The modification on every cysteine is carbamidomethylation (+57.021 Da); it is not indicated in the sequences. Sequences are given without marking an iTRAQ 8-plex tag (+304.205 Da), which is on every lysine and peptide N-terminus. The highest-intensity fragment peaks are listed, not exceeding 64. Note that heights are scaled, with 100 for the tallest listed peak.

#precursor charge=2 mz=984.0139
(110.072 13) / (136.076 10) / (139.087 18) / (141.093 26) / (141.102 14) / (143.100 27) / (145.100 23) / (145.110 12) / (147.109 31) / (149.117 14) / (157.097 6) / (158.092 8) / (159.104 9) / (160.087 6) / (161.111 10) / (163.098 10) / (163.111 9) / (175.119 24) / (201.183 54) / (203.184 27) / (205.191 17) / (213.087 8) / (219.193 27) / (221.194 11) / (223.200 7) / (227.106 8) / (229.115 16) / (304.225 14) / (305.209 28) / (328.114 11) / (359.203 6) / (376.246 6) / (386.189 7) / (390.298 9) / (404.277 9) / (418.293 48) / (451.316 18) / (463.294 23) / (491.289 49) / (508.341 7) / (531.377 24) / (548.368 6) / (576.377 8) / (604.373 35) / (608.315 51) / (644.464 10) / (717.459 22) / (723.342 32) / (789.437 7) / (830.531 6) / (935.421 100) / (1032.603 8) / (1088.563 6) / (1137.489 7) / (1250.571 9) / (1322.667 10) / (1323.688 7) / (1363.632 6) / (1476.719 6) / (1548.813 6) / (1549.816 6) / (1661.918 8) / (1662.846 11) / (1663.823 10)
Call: WLLLSDPDDFSAGAR
Conf.: 0.99
Modifications: only the fixed ones; Molecular formula: C82[13C]7H135N22[15N]O27; Monoisotopic mass: 1966.0103 Da; Share of listed intensity explained: 37%; Bonds covered: 8 of 14; Source protein: Dysferlin (DYSF, O75923); Location: 320-334; Species: Homo sapiens; Measured neutral mass: 1966.013 Da; Stretches of unproven order: S5-D6, P7-D8, F10-A14
Peaks accounted for:
y1: 175.119
y6: 608.315
y7: 723.342
y9: 935.421
y11: 1137.489
y12: 1250.571
y13: 1363.632
y14: 1476.719
b1: 491.289
b2: 604.373
b3: 717.459
b4: 830.531
b6: 1032.603
y1-NH3: 158.092
a1: 463.294
a2: 576.377
DPD internal: 328.114

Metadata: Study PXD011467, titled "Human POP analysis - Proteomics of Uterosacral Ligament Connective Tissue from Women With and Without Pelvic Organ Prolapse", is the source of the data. The sample was prepared from Homo sapiens. Sample details: material: uterosacral ligament connective tissue. Protease for the digest: trypsin. MS instrument: Q Exactive.